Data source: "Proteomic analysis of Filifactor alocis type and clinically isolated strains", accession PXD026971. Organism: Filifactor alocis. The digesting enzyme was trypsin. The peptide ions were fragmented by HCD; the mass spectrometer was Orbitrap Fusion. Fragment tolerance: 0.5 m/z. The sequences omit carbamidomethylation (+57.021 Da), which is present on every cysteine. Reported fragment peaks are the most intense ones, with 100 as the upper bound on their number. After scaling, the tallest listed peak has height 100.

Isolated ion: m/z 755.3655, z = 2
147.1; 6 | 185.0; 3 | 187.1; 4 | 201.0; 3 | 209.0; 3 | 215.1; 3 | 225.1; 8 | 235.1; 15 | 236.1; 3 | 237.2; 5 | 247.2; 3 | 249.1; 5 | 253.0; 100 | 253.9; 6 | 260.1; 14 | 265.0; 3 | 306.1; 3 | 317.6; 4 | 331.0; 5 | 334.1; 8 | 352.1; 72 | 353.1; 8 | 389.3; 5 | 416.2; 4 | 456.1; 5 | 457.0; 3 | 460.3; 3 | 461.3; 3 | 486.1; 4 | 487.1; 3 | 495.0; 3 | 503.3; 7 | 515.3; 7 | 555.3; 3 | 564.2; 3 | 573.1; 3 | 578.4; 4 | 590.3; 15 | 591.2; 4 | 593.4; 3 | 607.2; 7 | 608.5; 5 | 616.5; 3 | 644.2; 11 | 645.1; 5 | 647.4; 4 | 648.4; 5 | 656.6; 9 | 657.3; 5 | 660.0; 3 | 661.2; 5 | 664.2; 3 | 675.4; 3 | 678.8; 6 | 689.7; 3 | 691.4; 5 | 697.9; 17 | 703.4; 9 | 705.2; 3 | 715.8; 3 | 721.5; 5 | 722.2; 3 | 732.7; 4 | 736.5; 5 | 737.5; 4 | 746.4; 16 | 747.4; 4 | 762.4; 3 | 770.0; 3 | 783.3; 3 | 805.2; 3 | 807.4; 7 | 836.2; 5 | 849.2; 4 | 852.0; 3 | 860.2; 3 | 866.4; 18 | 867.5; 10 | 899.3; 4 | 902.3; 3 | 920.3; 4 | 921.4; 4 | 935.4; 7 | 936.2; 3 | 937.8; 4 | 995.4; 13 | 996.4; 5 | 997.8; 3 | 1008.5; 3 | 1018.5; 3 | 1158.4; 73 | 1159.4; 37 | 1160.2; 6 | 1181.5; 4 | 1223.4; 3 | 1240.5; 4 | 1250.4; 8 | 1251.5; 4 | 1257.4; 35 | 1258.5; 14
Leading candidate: DHVYEYISNEIK
Estimated probability: 0.99
Close rivals: none
Mods: none
Formula: C68H100N16O23
Bond coverage: 11 of 11
Observed mass: 1508.716 Da
Order taken from the database: none
Peak labels: 147.1 = y1 | 260.1 = y2 | 389.3 = y3 | 503.3 = y4 | 590.3 = y5 | 703.4 = y6 | 866.4 = y7 | 995.4 = y8 | 1158.4 = y9 | 1257.4 = y10 | 697.9 = y11++ | 253.0 = b2 | 352.1 = b3 | 644.2 = b5 | 807.4 = b6 | 920.3 = b7 | 1250.4 = b10 | 235.1 = b2-H2O | 334.1 = b3-H2O | 902.3 = b7-H2O | 225.1 = a2 | 746.4 = p-H2O++ | 353.1 = b3 M+1 | 591.2 = y5 M+1 | 645.1 = b5 M+1 | 867.5 = y7 M+1 | 996.4 = y8 M+1 | 1159.4 = y9 M+1 | 1251.5 = b10 M+1 | 1258.5 = y10 M+1